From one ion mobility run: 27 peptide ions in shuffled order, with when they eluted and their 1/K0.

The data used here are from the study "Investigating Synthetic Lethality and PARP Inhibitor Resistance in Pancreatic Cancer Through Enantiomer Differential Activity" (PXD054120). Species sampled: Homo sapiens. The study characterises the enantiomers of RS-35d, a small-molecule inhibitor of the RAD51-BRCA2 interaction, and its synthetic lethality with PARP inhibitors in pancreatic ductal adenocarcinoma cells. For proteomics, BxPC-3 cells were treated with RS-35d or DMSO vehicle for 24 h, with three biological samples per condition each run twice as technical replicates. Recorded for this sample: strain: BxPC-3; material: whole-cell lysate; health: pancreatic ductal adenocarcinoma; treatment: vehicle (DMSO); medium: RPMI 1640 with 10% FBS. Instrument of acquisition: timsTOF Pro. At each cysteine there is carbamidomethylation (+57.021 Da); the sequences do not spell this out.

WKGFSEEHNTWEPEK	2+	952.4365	25.5	1.110
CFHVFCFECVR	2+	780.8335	36.7	1.041
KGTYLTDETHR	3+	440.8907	13.3	0.738
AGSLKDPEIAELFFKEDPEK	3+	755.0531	41.5	1.025
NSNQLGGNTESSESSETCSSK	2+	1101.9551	15.2	1.146
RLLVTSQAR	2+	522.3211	15.0	0.884
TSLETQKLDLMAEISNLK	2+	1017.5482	45.1	1.223
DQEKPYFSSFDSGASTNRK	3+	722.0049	24.7	1.011
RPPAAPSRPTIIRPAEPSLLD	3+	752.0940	31.2	0.935
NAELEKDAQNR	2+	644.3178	12.1	0.955
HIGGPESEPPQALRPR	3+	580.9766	19.8	0.865
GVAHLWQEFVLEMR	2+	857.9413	50.5	1.101
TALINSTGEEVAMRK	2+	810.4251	24.9	1.074
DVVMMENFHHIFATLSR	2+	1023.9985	48.0	1.243
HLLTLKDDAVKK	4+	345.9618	17.3	0.730
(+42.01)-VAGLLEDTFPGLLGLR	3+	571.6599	38.6	0.876
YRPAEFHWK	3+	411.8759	21.7	0.732
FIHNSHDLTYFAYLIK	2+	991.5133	41.8	1.276
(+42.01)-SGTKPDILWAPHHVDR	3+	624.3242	28.0	0.904
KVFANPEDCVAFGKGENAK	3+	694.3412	25.0	0.963
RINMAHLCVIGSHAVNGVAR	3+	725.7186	27.4	1.005
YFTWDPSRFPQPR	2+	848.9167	38.1	1.070
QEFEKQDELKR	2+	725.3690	14.6	0.981
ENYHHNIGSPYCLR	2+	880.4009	20.8	1.059
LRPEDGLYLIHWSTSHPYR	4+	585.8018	38.4	0.874
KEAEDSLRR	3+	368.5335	9.9	0.707
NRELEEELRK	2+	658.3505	15.3	0.933